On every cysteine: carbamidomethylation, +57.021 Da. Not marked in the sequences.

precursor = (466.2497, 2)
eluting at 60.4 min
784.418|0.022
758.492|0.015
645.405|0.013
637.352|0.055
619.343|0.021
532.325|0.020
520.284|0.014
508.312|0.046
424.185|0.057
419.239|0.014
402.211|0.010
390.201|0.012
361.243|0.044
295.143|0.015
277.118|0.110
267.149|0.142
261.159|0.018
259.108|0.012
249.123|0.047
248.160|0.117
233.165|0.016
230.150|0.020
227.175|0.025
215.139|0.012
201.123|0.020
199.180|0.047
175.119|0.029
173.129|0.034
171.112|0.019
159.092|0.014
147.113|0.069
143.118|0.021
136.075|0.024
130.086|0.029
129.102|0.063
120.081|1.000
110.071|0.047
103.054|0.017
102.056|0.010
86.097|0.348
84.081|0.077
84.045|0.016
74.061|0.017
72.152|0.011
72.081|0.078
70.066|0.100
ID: FFEFLTK
Conf.: 0.99
Modified residues: none
Molecular formula: C48H66N8O11
Theoretical neutral mass: 930.4851 Da
Precursor mass error: -0.3 ppm
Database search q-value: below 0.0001
Precursor neutral mass: 930.485 Da
Residues the ladder does not order: none
Identified fragments: 74.061 (Imm-T) | 84.045 (Imm-E-18) | 84.081 (Imm-K-17) | 86.097 (Imm-L/I) | 102.056 (Imm-E) | 120.081 (Imm-F) | 129.102 (y1-18) | 130.086 (y1-17) | 147.113 (y1) | 215.139 (internal LT) | 230.150 (y2-18) | 233.165 (internal FL-28) | 248.160 (y2) | 249.123 (internal FE-28) | 259.108 (internal FE-18) | 261.159 (internal FL) | 267.149 (a2) | 277.118 (internal FE) | 295.143 (b2) | 361.243 (y3) | 390.201 (internal EFL) | 424.185 (b3) | 508.312 (y4) | 619.343 (y5-18) | 637.352 (y5) | 784.418 (y6)

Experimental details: Organism(s): Ovis aries. The peptides come from proteins digested with trypsin. The experiment used Q Exactive Plus as its mass spectrometer.